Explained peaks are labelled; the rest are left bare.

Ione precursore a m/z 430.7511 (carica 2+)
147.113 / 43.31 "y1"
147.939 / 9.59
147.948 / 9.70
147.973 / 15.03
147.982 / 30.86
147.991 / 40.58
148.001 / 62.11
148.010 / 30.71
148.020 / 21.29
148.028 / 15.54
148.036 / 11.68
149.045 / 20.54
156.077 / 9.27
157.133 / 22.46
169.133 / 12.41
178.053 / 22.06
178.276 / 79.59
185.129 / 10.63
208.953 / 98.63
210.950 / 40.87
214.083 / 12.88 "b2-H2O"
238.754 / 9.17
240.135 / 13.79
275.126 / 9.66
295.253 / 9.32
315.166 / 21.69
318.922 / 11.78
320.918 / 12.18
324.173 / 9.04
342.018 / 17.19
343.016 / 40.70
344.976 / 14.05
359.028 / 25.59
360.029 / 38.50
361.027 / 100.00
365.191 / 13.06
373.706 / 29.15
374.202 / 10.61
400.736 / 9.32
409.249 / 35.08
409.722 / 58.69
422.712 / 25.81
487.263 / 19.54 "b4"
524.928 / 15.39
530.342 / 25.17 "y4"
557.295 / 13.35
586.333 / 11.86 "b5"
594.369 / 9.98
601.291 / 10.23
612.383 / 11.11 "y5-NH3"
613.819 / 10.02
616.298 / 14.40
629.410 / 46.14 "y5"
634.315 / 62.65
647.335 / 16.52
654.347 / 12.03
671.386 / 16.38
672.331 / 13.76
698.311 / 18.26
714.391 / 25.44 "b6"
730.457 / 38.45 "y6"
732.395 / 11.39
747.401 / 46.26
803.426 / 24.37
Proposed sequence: (carb)-STVRVQK
Conf.: doubtful

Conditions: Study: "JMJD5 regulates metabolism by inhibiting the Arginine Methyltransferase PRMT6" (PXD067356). Species listed for the study: Homo sapiens and Mus musculus. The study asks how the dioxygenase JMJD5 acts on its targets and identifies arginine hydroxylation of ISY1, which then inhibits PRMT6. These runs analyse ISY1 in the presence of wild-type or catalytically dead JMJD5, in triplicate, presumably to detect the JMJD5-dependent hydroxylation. Sample conditions: genotype: JMJD5 wild type. Protein digestion was performed with trypsin. The instrument in this experiment was Orbitrap Fusion Lumos; ions were fragmented by HCD.